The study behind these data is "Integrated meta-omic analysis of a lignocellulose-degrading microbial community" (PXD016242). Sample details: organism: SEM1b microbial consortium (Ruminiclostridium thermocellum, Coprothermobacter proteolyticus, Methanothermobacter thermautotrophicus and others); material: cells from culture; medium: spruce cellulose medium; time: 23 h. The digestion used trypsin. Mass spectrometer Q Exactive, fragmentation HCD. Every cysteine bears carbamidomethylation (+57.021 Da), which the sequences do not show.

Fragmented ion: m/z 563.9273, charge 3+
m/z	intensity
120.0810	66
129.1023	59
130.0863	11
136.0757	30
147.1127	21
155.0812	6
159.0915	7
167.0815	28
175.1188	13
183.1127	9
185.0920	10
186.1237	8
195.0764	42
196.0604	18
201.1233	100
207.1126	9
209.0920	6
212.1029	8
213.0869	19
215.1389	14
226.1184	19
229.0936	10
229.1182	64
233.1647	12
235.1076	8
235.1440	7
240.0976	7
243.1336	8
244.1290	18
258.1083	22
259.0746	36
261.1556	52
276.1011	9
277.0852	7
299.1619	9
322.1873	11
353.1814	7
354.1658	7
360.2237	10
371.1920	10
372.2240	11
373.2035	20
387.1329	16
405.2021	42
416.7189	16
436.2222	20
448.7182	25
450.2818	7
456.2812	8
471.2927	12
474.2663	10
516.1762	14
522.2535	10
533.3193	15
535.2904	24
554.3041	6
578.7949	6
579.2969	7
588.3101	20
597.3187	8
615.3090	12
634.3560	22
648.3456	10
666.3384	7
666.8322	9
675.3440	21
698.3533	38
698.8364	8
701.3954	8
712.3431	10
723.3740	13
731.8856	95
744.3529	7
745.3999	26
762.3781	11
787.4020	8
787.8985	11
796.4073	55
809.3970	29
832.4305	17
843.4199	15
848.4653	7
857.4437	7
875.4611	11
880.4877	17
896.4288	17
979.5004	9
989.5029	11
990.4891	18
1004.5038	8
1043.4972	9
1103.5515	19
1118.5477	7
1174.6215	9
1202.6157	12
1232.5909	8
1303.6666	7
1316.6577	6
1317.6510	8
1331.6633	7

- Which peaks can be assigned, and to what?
  - 175.1188: y1 +R
- 322.1873: y2 +F
- 450.2818: y3 +K
- 597.3187: y4 +M[Oxidation]
- 299.1619: y4^2
- 712.3431: y5 +D
- 809.3970: y6 +P
- 405.2021: y6^2
- 896.4288: y7 +S
- 448.7182: y7^2
- 1043.4972: y8 +F
- 522.2535: y8^2
- 578.7949: y9^2 +L
- 277.0852: b2 +EM[Oxidation]
- 533.3193: y4-64
- 648.3456: y5-64
- 745.3999: y6-64
- 373.2035: y6-64^2
- 832.4305: y7-64
- 416.7189: y7-64^2
- 979.5004: y8-64
- 698.8364: y11-17^2
- 213.0869: b2-64
- 259.0746: b2-18
- 387.1329: b3-18
- 516.1762: b4-18
- 353.1814: internal QEL-18
- 371.1920: internal QEL
- 120.0810: imm. F
- 579.2969: y9^2 isotope

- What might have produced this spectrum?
  EM[Oxidation]QELFSPDM[Oxidation]KFR, high, 99%

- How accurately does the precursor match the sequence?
  Referenced to the computed m/z of 563.9252, the error is +3.7 ppm.

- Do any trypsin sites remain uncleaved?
  Cleavage did not occur after K11; the total is 1.

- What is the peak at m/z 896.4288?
  The ion observed at m/z 896.4288 is y7. It represents the last 7 residues (SPDMKFR), charge 1+.